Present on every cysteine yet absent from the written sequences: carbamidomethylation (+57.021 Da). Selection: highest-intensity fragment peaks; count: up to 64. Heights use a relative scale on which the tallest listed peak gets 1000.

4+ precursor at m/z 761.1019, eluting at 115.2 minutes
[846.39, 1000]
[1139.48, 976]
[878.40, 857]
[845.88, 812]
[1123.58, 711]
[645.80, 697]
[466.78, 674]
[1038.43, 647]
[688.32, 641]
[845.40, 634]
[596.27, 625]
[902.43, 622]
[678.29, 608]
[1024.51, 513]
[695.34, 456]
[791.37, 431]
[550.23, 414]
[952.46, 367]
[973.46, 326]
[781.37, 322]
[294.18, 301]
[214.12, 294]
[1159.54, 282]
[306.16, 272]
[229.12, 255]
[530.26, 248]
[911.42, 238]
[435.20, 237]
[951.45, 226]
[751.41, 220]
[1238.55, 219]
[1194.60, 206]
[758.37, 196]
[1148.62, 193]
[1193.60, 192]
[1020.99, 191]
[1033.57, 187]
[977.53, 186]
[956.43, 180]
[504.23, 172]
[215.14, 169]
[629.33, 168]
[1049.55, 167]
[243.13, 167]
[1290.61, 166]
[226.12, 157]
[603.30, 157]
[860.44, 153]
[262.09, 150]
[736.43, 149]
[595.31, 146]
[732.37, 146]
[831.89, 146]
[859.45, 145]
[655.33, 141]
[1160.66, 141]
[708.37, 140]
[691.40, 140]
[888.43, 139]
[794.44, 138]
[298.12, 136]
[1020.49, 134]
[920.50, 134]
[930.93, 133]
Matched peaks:
- 306.16: y2 +MR
- 435.20: y3 +E
- 550.23: y4 +D
- 678.29: y5 +Q
- 791.37: y6 +L
- 878.40: y7 +S
- 1038.43: y8 +C
- 1139.48: y9 +T
- 1238.55: y10 +V
- 688.32: b6
- 596.27: b10(2+)
- 1290.61: b11 +V
- 645.80: b11(2+)
- 695.34: b12(2+) +V
- 781.37: b14(2+) +GD
- 845.88: b15(2+) +E
- 902.43: b16(2+) +L
- 956.43: b25(3+)
- 215.14: internal-EL-CO
- 243.13: internal-EL
- 262.09: internal-TC
- 603.30: internal-PFMQV
- 846.39: b15(2+)+i
Peptide call: GHENHIPFMQVVGDELVTCSLQDEMR, probability 99%
PTMs: only the fixed ones
Elemental formula: C128H201N37O43S3
Calculated mass: 3040.3841 Da
Mass error: -1.8 ppm
Share of listed intensity explained: 53%
Cleavages seen: 16 of 25
Protein: Actin-interacting protein 1 (NEMVEDRAFT_v1g164461, A7RZB4)
Protein positions: 364-389
Order not shown by the fragments: G1-I6, P7-Q10, G13-D14

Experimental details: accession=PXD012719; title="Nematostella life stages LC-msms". Species sampled: Nematostella vectensis. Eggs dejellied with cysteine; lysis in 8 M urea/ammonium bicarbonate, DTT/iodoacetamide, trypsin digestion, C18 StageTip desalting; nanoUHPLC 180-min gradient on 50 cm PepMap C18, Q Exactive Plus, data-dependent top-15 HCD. The digesting enzyme was trypsin. The fragments were produced by HCD.